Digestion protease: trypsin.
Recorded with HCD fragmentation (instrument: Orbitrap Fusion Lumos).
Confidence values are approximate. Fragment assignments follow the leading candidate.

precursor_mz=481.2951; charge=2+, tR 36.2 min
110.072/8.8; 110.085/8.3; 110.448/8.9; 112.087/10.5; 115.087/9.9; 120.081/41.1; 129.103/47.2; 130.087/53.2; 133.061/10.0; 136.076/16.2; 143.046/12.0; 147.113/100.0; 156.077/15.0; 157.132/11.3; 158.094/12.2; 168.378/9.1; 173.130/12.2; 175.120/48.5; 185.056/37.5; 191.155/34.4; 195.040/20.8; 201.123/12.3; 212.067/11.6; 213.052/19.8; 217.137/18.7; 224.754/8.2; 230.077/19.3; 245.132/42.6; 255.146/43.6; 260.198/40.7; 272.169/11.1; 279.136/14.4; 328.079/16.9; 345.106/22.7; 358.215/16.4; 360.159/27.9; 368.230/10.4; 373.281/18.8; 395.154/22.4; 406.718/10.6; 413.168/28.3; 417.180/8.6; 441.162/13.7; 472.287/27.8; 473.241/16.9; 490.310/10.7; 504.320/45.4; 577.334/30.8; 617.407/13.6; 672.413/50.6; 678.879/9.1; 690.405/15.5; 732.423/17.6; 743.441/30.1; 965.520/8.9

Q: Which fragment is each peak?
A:
mz,ion
175.120,y1
272.169,y2
472.287,y4
490.310,b4
577.334,b5
690.405,b6
158.094,y1-NH3
255.146,y2-NH3
368.230,y3-NH3
672.413,b6-H2O
112.087,immonium R-NH3
136.076,immonium Y

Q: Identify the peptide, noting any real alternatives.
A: KVVYSLPR
Confidence in the match: strong

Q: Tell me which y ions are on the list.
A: y1, y2 and y4.